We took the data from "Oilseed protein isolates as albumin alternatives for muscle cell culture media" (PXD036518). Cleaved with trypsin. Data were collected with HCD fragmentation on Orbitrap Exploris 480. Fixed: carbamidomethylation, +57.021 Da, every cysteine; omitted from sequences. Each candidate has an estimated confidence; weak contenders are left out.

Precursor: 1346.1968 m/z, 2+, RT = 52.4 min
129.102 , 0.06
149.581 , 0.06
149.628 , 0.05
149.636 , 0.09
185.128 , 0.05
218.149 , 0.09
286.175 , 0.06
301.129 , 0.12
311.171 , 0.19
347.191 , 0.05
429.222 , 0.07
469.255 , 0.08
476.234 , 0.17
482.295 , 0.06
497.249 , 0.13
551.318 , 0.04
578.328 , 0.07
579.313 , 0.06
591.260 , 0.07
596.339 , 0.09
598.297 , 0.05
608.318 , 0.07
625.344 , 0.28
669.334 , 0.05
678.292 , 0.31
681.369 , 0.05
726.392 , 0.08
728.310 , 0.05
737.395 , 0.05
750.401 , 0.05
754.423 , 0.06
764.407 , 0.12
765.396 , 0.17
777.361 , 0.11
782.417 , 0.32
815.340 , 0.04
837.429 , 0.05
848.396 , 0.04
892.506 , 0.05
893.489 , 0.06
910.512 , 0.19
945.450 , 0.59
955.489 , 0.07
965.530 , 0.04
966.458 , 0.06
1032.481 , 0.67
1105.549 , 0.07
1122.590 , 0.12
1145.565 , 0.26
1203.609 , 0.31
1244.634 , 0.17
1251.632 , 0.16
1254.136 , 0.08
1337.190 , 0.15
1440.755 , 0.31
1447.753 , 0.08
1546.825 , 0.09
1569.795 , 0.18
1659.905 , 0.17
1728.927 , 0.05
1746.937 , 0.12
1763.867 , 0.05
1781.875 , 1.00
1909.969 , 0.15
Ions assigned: [(218.149, "y2"), (347.191, "y3"), (476.234, "y4"), (591.260, "y5"), (678.292, "y6"), (777.361, "y7"), (848.396, "y8"), (945.450, "y9"), (1032.481, "y10"), (1145.565, "y11"), (1244.634, "y12"), (1440.755, "y14"), (1569.795, "y15"), (1781.875, "y17"), (1909.969, "y18"), (955.489, "y18^2+"), (1105.549, "y20^2+"), (1203.609, "y22^2+"), (1254.136, "y23^2+"), (185.128, "b2"), (286.175, "b3"), (482.295, "b5"), (596.339, "b6"), (782.417, "b7"), (910.512, "b8"), (1122.590, "b10"), (1251.632, "b11"), (1447.753, "b13"), (1546.825, "b14"), (1659.905, "b15"), (1746.937, "b16"), (129.102, "y1-H2O"), (1763.867, "y17-H2O"), (578.328, "b6-H2O"), (579.313, "b6-NH3"), (764.407, "b7-H2O"), (765.396, "b7-NH3"), (892.506, "b8-H2O"), (893.489, "b8-NH3"), (1728.927, "b16-H2O"), (754.423, "a7"), (1337.190, "precursor-H2O^2+"), (301.129, "int NW"), (311.171, "int PVN"), (429.222, "int NWK"), (497.249, "int PVNW"), (625.344, "int PVNWK")]
First choice: IATPVNWKPDEPVVISPAVSDEEAK
Certainty: firm, 99%
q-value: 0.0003
Stretches of unproven order: I1-A2, P4-V5, P9-D10, P12-V13, A24-K25